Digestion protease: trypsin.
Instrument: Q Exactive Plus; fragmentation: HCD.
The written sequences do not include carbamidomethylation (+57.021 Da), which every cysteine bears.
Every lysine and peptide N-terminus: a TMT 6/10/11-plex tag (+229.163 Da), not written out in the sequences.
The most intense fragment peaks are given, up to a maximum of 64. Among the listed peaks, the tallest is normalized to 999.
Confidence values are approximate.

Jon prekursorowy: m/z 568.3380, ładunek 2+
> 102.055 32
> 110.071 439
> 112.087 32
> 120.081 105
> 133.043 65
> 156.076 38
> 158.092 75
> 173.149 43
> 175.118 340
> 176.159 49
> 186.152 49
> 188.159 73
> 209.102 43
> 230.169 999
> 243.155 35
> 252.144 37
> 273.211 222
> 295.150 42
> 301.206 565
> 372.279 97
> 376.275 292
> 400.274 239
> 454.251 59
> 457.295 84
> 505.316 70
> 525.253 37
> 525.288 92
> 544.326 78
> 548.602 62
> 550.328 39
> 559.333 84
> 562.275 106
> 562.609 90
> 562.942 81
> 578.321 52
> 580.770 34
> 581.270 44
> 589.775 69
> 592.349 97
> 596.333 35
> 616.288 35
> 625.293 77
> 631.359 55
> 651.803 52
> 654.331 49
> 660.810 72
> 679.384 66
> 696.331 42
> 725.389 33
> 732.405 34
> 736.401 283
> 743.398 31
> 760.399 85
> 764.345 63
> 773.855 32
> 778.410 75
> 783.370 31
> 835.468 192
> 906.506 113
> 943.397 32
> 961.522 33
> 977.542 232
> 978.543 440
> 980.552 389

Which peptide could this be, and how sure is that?
AVGSSEK (near certain)

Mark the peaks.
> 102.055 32 [imm(E)]
> 110.071 439 [n/a]
> 112.087 32 [n/a]
> 120.081 105 [n/a]
> 133.043 65 [n/a]
> 156.076 38 [n/a]
> 158.092 75 [n/a]
> 173.149 43 [n/a]
> 175.118 340 [n/a]
> 176.159 49 [n/a]
> 186.152 49 [n/a]
> 188.159 73 [n/a]
> 209.102 43 [n/a]
> 230.169 999 [cleaved tag]
> 243.155 35 [n/a]
> 252.144 37 [n/a]
> 273.211 222 [a1]
> 295.150 42 [n/a]
> 301.206 565 [b1]
> 372.279 97 [a2]
> 376.275 292 [y1]
> 400.274 239 [b2]
> 454.251 59 [n/a]
> 457.295 84 [b3]
> 505.316 70 [y2]
> 525.253 37 [n/a]
> 525.288 92 [n/a]
> 544.326 78 [b4]
> 548.602 62 [n/a]
> 550.328 39 [n/a]
> 559.333 84 [p-H2O^2]
> 562.275 106 [n/a]
> 562.609 90 [n/a]
> 562.942 81 [n/a]
> 578.321 52 [n/a]
> 580.770 34 [n/a]
> 581.270 44 [n/a]
> 589.775 69 [n/a]
> 592.349 97 [y3]
> 596.333 35 [n/a]
> 616.288 35 [n/a]
> 625.293 77 [n/a]
> 631.359 55 [b5]
> 651.803 52 [n/a]
> 654.331 49 [n/a]
> 660.810 72 [n/a]
> 679.384 66 [y4]
> 696.331 42 [n/a]
> 725.389 33 [n/a]
> 732.405 34 [a6]
> 736.401 283 [y5]
> 743.398 31 [n/a]
> 760.399 85 [b6]
> 764.345 63 [n/a]
> 773.855 32 [n/a]
> 778.410 75 [n/a]
> 783.370 31 [n/a]
> 835.468 192 [y6]
> 906.506 113 [n/a]
> 943.397 32 [n/a]
> 961.522 33 [n/a]
> 977.542 232 [n/a]
> 978.543 440 [n/a]
> 980.552 389 [n/a]